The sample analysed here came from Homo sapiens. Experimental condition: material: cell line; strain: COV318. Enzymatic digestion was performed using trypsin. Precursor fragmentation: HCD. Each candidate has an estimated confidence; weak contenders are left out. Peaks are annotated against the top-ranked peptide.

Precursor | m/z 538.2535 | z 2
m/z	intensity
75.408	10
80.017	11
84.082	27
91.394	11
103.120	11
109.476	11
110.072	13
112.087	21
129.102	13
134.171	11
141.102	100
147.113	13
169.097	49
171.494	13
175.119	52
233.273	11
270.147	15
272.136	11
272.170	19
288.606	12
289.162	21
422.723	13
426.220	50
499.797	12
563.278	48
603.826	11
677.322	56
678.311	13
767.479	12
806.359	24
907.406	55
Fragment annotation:
  175.119 y1+ +R
  289.162 y2+ +N
  426.220 y3+ +H
  563.278 y4+ +H
  677.322 y5+ +N
  806.359 y6+ +E
  907.406 y7+ +T
  169.097 b2+ +AP
  270.147 b3+ +T
  272.136 y2-NH3+
  141.102 a2+
  110.072 imm H
  112.087 imm R-NH3
ID: APTENHHNR
Est. probability: 90%
Calculated monoisotopic mass: 1074.4955 Da
Mass error: -2.8 ppm
Share of listed intensity explained: 69%
Backbone bonds with an ion: 7 of 8
Taxon: Homo sapiens
Neutral mass: 1074.492 Da